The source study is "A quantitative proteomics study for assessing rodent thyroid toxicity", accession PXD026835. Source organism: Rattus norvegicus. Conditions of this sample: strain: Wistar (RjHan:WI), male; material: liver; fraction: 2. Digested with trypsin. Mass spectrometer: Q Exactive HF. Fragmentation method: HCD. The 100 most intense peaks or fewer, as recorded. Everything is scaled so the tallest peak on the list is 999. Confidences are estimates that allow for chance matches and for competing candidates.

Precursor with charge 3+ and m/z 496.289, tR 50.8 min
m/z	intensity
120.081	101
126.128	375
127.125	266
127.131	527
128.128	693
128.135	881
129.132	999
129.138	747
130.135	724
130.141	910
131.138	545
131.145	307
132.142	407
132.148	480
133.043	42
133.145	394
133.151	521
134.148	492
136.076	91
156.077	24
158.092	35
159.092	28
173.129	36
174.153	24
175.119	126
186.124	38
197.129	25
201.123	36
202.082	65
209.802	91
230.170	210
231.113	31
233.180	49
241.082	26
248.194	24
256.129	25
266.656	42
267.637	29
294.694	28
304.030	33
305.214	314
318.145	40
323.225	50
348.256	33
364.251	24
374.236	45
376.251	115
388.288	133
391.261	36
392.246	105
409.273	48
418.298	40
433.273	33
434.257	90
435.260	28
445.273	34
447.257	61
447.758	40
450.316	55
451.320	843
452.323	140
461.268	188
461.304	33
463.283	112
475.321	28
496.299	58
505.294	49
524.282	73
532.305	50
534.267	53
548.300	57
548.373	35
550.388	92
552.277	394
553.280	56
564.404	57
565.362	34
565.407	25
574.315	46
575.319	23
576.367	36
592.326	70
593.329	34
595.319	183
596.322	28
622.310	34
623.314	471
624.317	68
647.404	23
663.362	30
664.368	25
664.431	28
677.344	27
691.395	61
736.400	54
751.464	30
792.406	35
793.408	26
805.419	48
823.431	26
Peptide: (+304.21)-SC(+57.02)ALSNVK(+304.21) 99%
PTMs: a TMTpro tag on the N-terminus, carbamidomethylation on C2 and a TMTpro tag on K8
Calculated mass: 1485.8470 Da
Matched intensity: 79%
Measured neutral mass: 1485.845 Da
Order not fixed by the main ion series: none
Marked peaks: reporter at 126.128 | reporter at 127.125 | reporter at 127.131 | reporter at 128.128 | reporter at 128.135 | reporter at 129.132 | reporter at 129.138 | reporter at 130.135 | reporter at 130.141 | reporter at 131.138 | reporter at 131.145 | reporter at 132.142 | reporter at 132.148 | immonium C(cam) at 133.043 | reporter at 133.145 | reporter at 133.151 | reporter at 134.148 | whole tag at 305.214 | a1+ at 364.251 | b1+ at 392.246 | y1+ at 451.320 | y1+ isotope at 452.323 | a2+ at 524.282 | b2-H2O+ at 534.267 | y2+ at 550.388 | b2+ at 552.277 | b2+ isotope at 553.280 | a3+ at 595.319 | a3+ isotope at 596.322 | b3+ at 623.314 | b3+ isotope at 624.317 | y3-NH3+ at 647.404 | y3+ at 664.431 | b4+ at 736.400 | y4+ at 751.464 | b5-H2O+ at 805.419 | b5+ at 823.431